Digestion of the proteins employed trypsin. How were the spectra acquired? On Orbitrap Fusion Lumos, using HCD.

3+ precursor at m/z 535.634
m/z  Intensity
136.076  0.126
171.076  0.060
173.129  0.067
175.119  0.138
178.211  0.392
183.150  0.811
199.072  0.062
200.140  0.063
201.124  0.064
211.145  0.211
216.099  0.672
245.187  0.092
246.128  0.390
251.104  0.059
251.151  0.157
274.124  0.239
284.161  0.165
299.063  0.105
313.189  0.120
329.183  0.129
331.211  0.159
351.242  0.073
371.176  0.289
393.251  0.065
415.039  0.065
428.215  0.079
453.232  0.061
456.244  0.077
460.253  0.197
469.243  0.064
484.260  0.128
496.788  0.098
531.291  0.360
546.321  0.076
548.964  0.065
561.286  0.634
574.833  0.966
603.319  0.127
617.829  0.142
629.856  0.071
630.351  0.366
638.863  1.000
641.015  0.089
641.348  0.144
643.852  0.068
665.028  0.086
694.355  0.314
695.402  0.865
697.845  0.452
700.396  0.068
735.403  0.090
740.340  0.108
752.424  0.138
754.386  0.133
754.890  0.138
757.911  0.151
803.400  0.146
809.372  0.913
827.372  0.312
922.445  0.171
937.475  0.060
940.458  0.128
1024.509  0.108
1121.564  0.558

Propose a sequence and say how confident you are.
TNIQGVNLLFSSRR (confidence 0.99)

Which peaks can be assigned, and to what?
ion	m/z
y1	175.119
b2-NH3	199.072
b2	216.099
b3	329.183
y8 2+	496.788
y9 2+	546.321
y10 2+	574.833
y11-H2O 2+	629.856
y11-NH3 2+	630.351
y11 2+	638.863
y12 2+	695.402
y13 2+	752.424

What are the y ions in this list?
y1, y8, y9, y10, y11, y12 and y13.

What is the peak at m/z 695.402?
Assignment for m/z 695.402: y12 2+, i.e. the last 12 residues (IQGVNLLFSSRR), charge 2+.